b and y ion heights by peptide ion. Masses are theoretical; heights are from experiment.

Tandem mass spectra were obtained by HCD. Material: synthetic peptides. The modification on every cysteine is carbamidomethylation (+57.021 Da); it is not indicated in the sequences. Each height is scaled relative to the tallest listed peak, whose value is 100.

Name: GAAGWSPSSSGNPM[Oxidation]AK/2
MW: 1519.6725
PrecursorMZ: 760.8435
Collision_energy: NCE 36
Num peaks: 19
129.066 17 b2
147.113 7 y1
200.103 14 b3
218.150 10 y2
257.124 17 b4
365.185 2 y3
443.204 19 b5
462.238 100 y4
496.229 20 y10^2
530.236 35 b6
539.745 4 y11^2
576.281 7 y5
633.302 17 y6
714.321 2 b8
720.334 18 y7
807.367 21 y8
894.399 26 y9
991.451 80 y10
1078.483 35 y11

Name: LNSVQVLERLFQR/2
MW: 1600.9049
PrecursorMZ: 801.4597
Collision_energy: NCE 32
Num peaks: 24
175.119 100 y1
228.134 57 b2
303.178 18 y2
315.166 67 b3
414.235 19 b4
450.246 18 y3
520.298 4 b9^2
542.293 23 b5
563.330 36 y4
594.846 6 y9^2
641.362 15 b6
644.380 15 y10^2
687.896 29 y11^2
719.431 46 y5
744.918 20 y12^2
754.446 4 b7
848.474 5 y6
883.488 12 b8
961.558 5 y7
1039.589 19 b9
1060.626 5 y8
1152.674 10 b10
1299.742 20 b11
1427.801 41 b12

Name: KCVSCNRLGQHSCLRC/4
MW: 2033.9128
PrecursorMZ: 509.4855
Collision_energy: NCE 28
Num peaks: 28
179.048 68 y1
289.133 4 b2
304.636 1 y4^2
335.150 3 y2
348.152 9 y5^2
416.681 10 y6^2
447.549 13 b11^3
448.234 11 y3
453.208 2 b7^2
467.559 5 y11^3
476.559 12 b12^3
520.903 5 y12^3
529.903 2 b13^3
538.260 4 b9^2
549.914 17 y13^3
565.763 5 y9^2
582.936 51 y14^3
602.290 37 b10^2
608.264 24 y4
636.280 100 y15^3
670.819 7 b11^2
695.296 36 y5
700.835 3 y11^2
780.851 4 y12^2
824.367 30 y13^2
832.355 3 y6
873.901 2 y14^2
1075.514 3 b9

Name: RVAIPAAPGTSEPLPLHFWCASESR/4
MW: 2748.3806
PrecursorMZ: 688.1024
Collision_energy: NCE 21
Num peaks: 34
175.119 1 y1
262.151 2 y2
269.179 5 b5^2
304.698 5 b6^2
340.216 11 b7^2
388.742 2 b8^2
417.253 2 b9^2
440.298 12 b4
467.777 6 b10^2
478.226 1 y4
511.293 1 b11^2
533.929 8 y13^3
549.263 1 y5
575.814 3 b12^2
590.254 1 y9^2
608.388 20 b6
624.341 1 b13^2
679.425 98 b7
690.995 100 y18^3
695.322 10 y11^2
714.674 6 y19^3
751.864 1 y12^2
770.704 1 y21^3
800.390 46 y13^2
833.499 2 b9
864.912 4 y14^2
895.373 1 y7
908.428 6 y15^2
934.547 1 b10
958.952 3 y16^2
987.462 4 y17^2
1035.989 9 y18^2
1042.441 1 y8
1150.621 2 b12

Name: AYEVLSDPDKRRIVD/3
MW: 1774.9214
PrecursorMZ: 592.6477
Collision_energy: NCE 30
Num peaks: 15
134.045 2 y1
235.108 35 b2
364.150 25 b3
393.751 16 y6^2
463.219 6 b4
499.791 60 y8^2
557.304 6 y9^2
576.303 1 b5
600.820 36 y10^2
657.362 68 y11^2
706.896 65 y12^2
771.418 100 y13^2
772.415 22 b13^2
786.494 2 y6
852.949 6 y14^2

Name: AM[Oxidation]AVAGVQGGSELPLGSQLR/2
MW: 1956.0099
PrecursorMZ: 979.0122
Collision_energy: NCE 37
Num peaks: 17
175.119 41 y1
219.080 81 b2
288.203 10 y2
290.117 100 b3
389.185 16 b4
416.262 11 y3
517.244 11 b6
560.315 20 y5
770.452 85 y7
883.536 31 y8
1012.579 9 y9
1156.632 18 y11
1213.654 66 y12
1341.712 64 y13
1440.781 15 y14
1497.802 53 y15
1568.839 58 y16

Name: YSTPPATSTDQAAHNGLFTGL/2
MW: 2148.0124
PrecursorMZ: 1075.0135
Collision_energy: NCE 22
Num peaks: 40
251.103 1 b2
290.171 1 y3
352.150 1 b3
437.239 3 y4
449.203 1 b4
546.256 1 b5
550.324 1 y5
607.345 1 y6
617.293 2 b6
718.341 4 b7
721.388 1 y7
805.373 3 b8
850.916 1 y17^2
856.897 2 b17^2
858.447 2 y8
899.442 100 y18^2
906.420 1 b9
929.484 2 y9
930.432 5 b18^2
949.966 16 y19^2
980.955 4 b19^2
993.482 1 y20^2
1000.521 3 y10
1009.466 2 b20^2
1021.447 2 b10
1128.580 2 y11
1149.506 1 b11
1220.543 1 b12
1291.580 1 b13
1344.654 2 y13
1428.639 1 b14
1431.686 6 y14
1532.734 4 y15
1542.682 1 b15
1599.703 1 b16
1603.771 1 y16
1700.824 4 y17
1712.787 2 b17
1797.877 2 y18
1898.924 1 y19

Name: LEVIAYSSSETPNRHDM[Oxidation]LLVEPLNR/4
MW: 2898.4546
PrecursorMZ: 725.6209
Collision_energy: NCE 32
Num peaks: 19
175.119 37 y1
243.134 100 b2
250.153 2 y4^2
289.162 3 y2
342.202 26 b3
499.299 31 y4
607.653 3 y15^3
628.341 12 y5
727.410 17 y6
840.494 5 y7
860.452 13 y14^2
910.975 8 y15^2
953.578 3 y8
975.497 6 y16^2
1019.013 7 y17^2
1062.529 9 y18^2
1106.045 13 y19^2
1187.576 5 y20^2
1223.095 5 y21^2

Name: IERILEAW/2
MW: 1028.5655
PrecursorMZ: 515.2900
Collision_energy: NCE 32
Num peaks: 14
205.097 71 y1
243.134 4 b2
276.134 29 y2
313.205 1 b5^2
377.727 3 b6^2
399.235 11 b3
405.177 1 y3
413.245 1 b7^2
512.319 9 b4
625.403 20 b5
754.446 100 b6
787.446 8 y6
825.483 84 b7
916.489 9 y7